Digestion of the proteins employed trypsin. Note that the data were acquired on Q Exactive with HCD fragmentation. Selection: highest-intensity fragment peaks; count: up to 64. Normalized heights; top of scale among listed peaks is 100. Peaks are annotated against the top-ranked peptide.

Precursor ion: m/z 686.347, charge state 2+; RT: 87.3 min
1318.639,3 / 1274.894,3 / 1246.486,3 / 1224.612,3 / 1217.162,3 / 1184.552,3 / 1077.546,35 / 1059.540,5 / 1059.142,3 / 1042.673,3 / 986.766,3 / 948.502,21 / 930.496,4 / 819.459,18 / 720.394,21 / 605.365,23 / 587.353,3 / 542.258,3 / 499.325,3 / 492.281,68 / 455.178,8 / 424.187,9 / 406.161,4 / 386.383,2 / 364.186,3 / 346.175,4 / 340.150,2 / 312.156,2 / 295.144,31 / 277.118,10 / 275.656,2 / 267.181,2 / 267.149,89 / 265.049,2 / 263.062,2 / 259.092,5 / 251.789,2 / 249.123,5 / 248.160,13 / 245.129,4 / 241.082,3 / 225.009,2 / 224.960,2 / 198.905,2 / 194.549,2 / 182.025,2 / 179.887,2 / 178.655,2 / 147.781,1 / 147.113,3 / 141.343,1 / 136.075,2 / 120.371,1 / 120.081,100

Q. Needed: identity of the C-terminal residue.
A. That is lysine (K).

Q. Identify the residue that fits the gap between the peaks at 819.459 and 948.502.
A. The spacing of 129.043 matches glutamate (E), whose residue mass is 129.043.

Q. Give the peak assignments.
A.
- y1 +K, 147.11
- y2 +T, 248.16
- y4 +PF, 492.28
- y5 +L, 605.37
- y6 +D, 720.39
- y7 +V, 819.46
- y8 +E, 948.50
- y9 +E, 1077.55
- y10 +F, 1224.61
- b2 +FF, 295.14
- b3 +E, 424.19
- y5-H2O, 587.35
- y8-H2O, 930.50
- y9-H2O, 1059.54
- a2, 267.15
- internal EE-H2O, 241.08
- internal PF, 245.13
- internal FT, 249.12
- internal EE, 259.09
- internal FE, 277.12
- internal PFT, 346.18
- internal FEE, 406.16
- imm F, 120.08

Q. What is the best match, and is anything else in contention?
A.
1. FFEEVDLPFTK (0.99)

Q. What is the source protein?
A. Dissimilatory-type sulfite reductase subunit beta (THSYN_22540, A0A2K8UED0), residues 325 to 335.

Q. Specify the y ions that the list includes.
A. y1, y2, y4, y5, y6, y7, y8, y9 and y10.

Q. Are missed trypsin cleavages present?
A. No.